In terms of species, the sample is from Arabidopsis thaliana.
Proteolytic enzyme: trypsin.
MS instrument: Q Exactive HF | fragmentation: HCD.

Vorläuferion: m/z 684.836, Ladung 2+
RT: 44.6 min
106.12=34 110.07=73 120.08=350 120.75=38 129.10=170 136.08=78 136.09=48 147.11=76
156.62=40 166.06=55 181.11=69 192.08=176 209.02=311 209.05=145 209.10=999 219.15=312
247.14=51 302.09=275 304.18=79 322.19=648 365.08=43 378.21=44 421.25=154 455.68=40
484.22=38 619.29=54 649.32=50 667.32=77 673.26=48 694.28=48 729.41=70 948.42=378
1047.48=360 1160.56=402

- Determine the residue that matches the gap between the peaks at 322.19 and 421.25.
  The two peaks differ by 99.06; this matches valine (V), residue mass 99.07.

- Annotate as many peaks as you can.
  immonium H (110.07), y1-18 (129.10), y1 (147.11), a2 (181.11), b2 (209.10), b3-18 (304.18), b3 (322.19), b4 (421.25), y5 (619.29), y11^2 (649.32), y8 (948.42), y9 (1047.48), y10 (1160.56)

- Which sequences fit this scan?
  #1 AHLVN[+0.9840]DVEDVEK, probability 90%

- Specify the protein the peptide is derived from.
  Soluble inorganic pyrophosphatase 6, chloroplastic (PPA6, Q9LXC9), residues 223 to 234 (shared; other genes: 1).

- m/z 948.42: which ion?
  Ion: y8. m/z: 948.42. Corresponds to the last 8 residues (NDVEDVEK), charge 1+.

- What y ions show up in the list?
  y1, y5, y8, y9, y10 and y11.